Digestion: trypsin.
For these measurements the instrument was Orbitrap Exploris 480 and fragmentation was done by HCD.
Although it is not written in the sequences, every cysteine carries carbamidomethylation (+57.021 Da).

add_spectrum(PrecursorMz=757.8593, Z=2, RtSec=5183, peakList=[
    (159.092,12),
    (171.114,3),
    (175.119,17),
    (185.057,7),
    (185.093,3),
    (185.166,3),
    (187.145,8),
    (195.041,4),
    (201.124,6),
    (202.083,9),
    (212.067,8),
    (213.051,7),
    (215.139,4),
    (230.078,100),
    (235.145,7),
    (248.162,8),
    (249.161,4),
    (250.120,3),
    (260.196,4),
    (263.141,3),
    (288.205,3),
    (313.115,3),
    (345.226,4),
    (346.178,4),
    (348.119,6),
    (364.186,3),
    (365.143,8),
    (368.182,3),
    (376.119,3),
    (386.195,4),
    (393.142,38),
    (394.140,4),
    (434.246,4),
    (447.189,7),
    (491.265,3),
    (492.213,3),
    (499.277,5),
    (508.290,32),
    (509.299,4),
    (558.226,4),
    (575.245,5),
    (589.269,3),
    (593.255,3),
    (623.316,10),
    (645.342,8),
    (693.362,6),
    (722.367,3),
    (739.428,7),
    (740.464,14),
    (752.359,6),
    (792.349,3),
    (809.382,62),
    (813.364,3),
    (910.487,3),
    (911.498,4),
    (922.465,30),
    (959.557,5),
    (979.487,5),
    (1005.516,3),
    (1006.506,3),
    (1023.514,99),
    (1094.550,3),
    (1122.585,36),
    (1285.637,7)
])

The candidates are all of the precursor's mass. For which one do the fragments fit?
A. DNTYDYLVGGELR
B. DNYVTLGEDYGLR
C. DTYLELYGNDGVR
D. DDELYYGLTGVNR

B, namely DNYVTLGEDYGLR. Matches among the b and y ions: 4 for A, 15 for B, 1 for C and 1 for D.

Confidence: 99%
Peak identities: internal LG (171.114) | y_1 (175.119) | internal TL-CO (187.145) | internal VT (201.124) | a_2 (202.083) | b_2-H2O (212.067) | b_2-NH3 (213.051) | internal TL (215.139) | b_2 (230.078) | internal YV-CO (235.145) | internal YV (263.141) | y_2 (288.205) | y_3 (345.226) | internal YVT-H2O (346.178) | internal YVT (364.186) | a_3 (365.143) | b_3-NH3 (376.119) | b_3 (393.142) | y_4-NH3 (491.265) | b_4 (492.213) | y_4 (508.290) | b_5-H2O (575.245) | b_5 (593.255) | y_5 (623.316) | y_6 (752.359) | y_7-NH3 (792.349) | y_7 (809.382) | y_8 (922.465) | y_9 (1023.514) | y_10 (1122.585) | y_11 (1285.637)